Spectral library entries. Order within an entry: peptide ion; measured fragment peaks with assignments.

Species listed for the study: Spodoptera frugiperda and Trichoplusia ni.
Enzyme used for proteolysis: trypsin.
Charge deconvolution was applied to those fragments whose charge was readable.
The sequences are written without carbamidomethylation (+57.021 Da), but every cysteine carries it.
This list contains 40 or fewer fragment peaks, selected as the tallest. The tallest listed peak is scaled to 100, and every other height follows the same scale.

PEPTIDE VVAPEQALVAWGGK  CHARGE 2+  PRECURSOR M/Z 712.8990
[
110.072, 15
120.081, 77
129.102, 45 y(1)-H2O+
130.065, 15
147.113, 24 y(1)+
157.134, 100
159.092, 20 Imm-W
171.149, 65 a(2)+
175.119, 37
185.129, 46
199.108, 24
199.144, 70 b(2)+
215.048, 19
227.103, 31
232.075, 28
234.145, 15
256.093, 29
261.156, 30 y(3)+
263.103, 28
276.065, 18
347.102, 34
355.161, 28 PEQ internal
426.198, 16 APEQ internal
447.234, 39 y(4)+
505.260, 20
518.272, 41 y(5)+
617.340, 23 y(6)+
730.427, 17 y(7)+
792.441, 61
801.463, 26 y(8)+
809.377, 22
880.414, 44
893.483, 62
929.522, 18 y(9)+
979.484, 19
1079.565, 30
1094.511, 18
1155.616, 41 y(11)+
1194.592, 32
1241.577, 16
]
Match confidence: confident

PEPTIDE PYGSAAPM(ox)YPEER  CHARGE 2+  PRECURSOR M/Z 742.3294
[
110.072, 38
115.087, 10
129.102, 24
130.086, 11
136.076, 39 Imm-Y
147.113, 21
158.092, 10 y(1)-NH3+
174.055, 9
175.119, 68 y(1)+
233.128, 100 a(2)+
235.075, 10
261.123, 30 b(2)+
285.155, 9
304.162, 20 y(2)+
313.150, 56
318.144, 27 b(3)+
357.211, 15
387.166, 13 b(4)-H2O+
405.177, 21 b(4)+
412.219, 45
465.282, 22
469.212, 38 y(7)++
476.213, 10 b(5)+
497.207, 18
519.256, 11
530.257, 19 y(4)+
723.305, 16
836.389, 16
873.409, 89 y(7)-CH4SO+
937.408, 42 y(7)+
944.445, 27 y(8)-CH4SO+
999.420, 24
1008.445, 13 y(8)+
1015.486, 17 y(9)-CH4SO+
1102.514, 13 y(10)-CH4SO+
1136.477, 25
1159.538, 60 y(11)-CH4SO+
1223.538, 22 y(11)+
1303.501, 10
1322.601, 23 y(12)-CH4SO+
]
Match confidence: confident